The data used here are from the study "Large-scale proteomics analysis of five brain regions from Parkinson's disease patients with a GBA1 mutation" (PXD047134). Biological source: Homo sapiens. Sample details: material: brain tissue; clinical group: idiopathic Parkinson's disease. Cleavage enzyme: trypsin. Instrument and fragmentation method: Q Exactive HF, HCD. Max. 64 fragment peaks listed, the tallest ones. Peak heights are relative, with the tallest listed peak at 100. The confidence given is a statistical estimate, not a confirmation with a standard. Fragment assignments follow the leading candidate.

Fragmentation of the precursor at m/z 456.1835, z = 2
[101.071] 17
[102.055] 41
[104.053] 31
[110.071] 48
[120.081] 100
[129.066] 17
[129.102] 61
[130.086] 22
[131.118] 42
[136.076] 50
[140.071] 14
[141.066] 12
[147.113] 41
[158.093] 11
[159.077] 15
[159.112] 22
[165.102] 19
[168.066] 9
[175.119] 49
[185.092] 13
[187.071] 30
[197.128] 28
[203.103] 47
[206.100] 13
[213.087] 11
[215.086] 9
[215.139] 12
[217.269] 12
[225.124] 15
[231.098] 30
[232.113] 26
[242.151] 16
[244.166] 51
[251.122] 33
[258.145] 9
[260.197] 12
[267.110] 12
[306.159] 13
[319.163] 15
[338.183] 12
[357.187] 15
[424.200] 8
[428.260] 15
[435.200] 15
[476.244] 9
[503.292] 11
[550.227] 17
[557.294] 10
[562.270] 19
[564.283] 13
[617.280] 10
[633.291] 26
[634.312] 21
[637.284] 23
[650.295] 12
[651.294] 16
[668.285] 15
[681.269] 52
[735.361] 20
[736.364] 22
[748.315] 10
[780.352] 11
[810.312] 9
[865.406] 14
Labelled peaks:
681.269  y5
175.119  y1
203.103  a2
102.055  immonium E
104.053  immonium M
231.098  b2
550.227  y4
435.200  y3
306.159  y2
213.087  b2-H2O
158.093  y1-NH3
810.312  y6
Putative peptide: TEMDEMR (0.99)
Modified residues: none | Calculated mass: 910.3525 Da | Explained intensity: 23% | Bonds covered: 6 of 6 | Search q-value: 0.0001 | Organism: Homo sapiens | Neutral mass: 910.352 Da